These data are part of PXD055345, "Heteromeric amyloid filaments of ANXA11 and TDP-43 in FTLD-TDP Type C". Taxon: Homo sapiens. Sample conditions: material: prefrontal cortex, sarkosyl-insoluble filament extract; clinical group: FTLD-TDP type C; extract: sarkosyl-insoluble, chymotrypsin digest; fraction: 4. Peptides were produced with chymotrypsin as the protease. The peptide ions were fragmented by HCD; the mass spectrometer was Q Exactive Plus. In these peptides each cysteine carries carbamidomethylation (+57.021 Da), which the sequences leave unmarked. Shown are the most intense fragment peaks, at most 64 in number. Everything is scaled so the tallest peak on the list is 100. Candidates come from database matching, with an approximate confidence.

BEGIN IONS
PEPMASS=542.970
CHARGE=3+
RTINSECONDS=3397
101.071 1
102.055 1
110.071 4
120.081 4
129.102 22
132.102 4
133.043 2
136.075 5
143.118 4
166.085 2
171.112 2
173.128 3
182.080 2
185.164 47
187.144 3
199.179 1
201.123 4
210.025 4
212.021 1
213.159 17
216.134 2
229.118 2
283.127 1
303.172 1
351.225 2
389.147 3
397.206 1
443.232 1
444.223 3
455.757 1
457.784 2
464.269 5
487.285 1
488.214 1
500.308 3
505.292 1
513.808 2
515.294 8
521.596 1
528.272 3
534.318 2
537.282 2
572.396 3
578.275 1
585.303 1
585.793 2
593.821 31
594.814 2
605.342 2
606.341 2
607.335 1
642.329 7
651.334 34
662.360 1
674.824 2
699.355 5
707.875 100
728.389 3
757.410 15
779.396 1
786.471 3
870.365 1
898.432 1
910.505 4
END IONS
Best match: LVLDCVPEERRKL (confidence 0.99)
Modifications: only the fixed ones
Molecular formula: C70H123N21O21S
Cleavages seen: 9 of 12
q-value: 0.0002
Source protein: Transcription elongation regulator 1 (TCERG1, O14776)
Location: 1058-1070
Organism: Homo sapiens
Order not fixed by the main ion series: P7-E8, R10-K12
Assigned peaks:
  102.055 imm. E
  132.102 y1
  133.043 imm. C(cam)
  185.164 a2
  201.123 int LD-CO
  213.159 b2
  229.118 int LD
  351.225 y5++
  389.147 int LDC
  455.757 y7-NH3++
  464.269 y7++
  488.214 int VLDC
  505.292 y8-NH3++
  513.808 y8++
  572.396 y4
  585.303 y9-NH3++
  593.821 y9++
  642.329 y10-H2O++
  651.334 y10++
  707.875 y11++
  757.410 y12++
  910.505 y7-NH3